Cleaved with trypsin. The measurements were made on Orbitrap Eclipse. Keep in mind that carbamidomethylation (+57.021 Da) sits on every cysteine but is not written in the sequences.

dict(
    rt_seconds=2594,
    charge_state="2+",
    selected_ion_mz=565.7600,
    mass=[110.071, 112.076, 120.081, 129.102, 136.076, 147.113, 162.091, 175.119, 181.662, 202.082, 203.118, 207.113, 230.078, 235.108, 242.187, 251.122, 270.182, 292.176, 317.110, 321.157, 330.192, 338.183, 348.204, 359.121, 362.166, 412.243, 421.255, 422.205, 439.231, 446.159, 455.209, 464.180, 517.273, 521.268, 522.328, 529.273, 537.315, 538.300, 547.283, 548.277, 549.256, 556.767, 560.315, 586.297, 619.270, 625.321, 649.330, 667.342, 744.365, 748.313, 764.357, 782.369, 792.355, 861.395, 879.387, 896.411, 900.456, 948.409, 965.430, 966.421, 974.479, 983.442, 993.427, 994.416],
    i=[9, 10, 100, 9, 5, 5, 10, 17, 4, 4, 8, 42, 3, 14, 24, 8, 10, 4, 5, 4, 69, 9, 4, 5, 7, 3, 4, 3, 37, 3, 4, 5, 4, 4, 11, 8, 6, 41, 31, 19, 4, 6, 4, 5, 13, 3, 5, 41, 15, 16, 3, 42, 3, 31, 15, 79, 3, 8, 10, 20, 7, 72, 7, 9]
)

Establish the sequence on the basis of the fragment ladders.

Charge 2+ and m/z 565.7600 put the neutral mass of the precursor at 1129.505 Da.

Here is the y series, read from the C-terminus and starting from water plus a proton (19.018):
y1 175.119: +156.101 = R
y2 338.183: +163.064 = Y
y3 439.231: +101.048 = T
y4 538.300: +99.069 = V
y5 667.342: +129.042 = E
y6 782.369: +115.027 = D
y7 896.411: +114.042 = N
y8 983.442: +87.031 = S
Step from the last y ion to MH+: 147.07 = F

Here is the b series, read from the N-terminus and starting from a proton (1.007):
b2 235.108: +234.101 = a gap consistent with A + Y, or F + S, or H + P
b4 464.180: +229.072 = a gap consistent with D + N

The match is the peptide FSNDEVTYR. Its calculated mass is 1129.504 Da.

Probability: 99%
Matched peaks:
| m/z | ion |
|---|---|
| 120.08 | immonium F |
| 136.08 | immonium Y |
| 175.12 | y1 |
| 202.08 | internal SN |
| 207.11 | a2 |
| 230.08 | internal ND |
| 235.11 | b2 |
| 317.11 | internal SND |
| 321.16 | a3 |
| 338.18 | y2 |
| 359.12 | internal NDE |
| 422.21 | y3-NH3 |
| 439.23 | y3 |
| 464.18 | b4 |
| 521.27 | y4-NH3 |
| 538.30 | y4 |
| 649.33 | y5-H2O |
| 667.34 | y5 |
| 764.36 | y6-H2O |
| 782.37 | y6 |
| 879.39 | y7-NH3 |
| 896.41 | y7 |
| 965.43 | y8-H2O |
| 966.42 | y8-NH3 |
| 983.44 | y8 |